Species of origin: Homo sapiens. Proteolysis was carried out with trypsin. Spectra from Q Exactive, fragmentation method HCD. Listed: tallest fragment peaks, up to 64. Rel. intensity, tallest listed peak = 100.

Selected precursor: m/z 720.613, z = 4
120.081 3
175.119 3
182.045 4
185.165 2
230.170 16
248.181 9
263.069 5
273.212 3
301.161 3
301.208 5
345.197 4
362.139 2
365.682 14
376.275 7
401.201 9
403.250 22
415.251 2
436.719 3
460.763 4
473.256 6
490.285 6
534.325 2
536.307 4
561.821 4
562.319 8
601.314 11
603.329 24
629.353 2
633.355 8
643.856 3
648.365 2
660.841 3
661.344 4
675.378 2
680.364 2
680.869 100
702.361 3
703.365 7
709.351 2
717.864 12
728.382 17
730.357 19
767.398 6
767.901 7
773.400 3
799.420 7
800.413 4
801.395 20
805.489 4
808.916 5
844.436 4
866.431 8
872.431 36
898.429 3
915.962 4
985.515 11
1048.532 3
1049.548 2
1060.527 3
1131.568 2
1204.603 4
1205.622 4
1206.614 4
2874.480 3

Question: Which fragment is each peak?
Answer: y1 376.275, y2 536.307, y4 805.489, y4^2 403.250, y5^2 460.763, y8^2 603.329, y9^2 660.841, y10^2 717.864, y11^2 767.398, y13^2 898.429, b1 345.197, b2 473.256, b3 601.314, b4 730.357, b5 801.395, b6 872.431, b7 985.515, y3-17 675.378, y10-17^2 709.351, y13-64^2 866.431, a4 702.361, a5 773.400, a6 844.436, internal VDM[+15.9949] 362.139, intact tag 230.170, y9^2+i 661.344, y11^2+i 767.901

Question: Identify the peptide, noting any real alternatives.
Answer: [+229.1629]-DQQEAALVDM[+15.9949]VNDGVEDLRC[+57.0215]K[+229.1629] (prob. 0.99)

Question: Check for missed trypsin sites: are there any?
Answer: 1 left uncut: after R19.